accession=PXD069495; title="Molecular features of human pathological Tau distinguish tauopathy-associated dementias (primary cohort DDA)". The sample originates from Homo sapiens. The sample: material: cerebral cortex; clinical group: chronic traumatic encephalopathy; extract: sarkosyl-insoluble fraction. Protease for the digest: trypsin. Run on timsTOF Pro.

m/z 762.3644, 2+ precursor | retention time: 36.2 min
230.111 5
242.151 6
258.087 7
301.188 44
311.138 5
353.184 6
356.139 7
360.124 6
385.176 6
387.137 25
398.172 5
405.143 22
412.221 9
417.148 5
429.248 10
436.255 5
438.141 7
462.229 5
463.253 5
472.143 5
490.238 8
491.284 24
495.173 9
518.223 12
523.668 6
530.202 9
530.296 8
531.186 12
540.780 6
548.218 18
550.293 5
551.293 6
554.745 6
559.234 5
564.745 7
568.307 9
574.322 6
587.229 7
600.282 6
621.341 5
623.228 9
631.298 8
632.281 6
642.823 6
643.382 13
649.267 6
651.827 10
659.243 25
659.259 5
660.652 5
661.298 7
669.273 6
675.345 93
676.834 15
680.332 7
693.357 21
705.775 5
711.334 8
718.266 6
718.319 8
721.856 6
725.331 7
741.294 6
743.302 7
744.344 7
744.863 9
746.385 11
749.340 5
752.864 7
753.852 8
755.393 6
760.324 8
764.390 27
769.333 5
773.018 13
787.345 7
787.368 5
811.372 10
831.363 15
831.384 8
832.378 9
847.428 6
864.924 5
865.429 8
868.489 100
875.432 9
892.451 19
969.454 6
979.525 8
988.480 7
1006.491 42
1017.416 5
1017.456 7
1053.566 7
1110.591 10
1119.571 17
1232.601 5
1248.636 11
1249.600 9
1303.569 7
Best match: C(pam)TELNQAW(ox)SSLGK, probability 0.75 / anything else, probability 0.25
Identified fragments:
* 258.09 = b2-H2O+
* 387.14 = b3-H2O+
* 405.14 = b3+
* 491.28 = y5+
* 518.22 = b4+
* 551.29 = y10-H2O++
* 632.28 = b5+
* 675.35 = y12++
* 693.36 = y6+
* 743.30 = b6-NH3+
* 746.39 = y7-H2O+
* 753.85 = parent-NH3++
* 760.32 = b6+
* 764.39 = y7+
* 831.36 = b7+
* 875.43 = y8-NH3+
* 892.45 = y8+
* 988.48 = y9-H2O+
* 1006.49 = y9+
* 1119.57 = y10+
* 1248.64 = y11+
* 1303.57 = b11-NH3+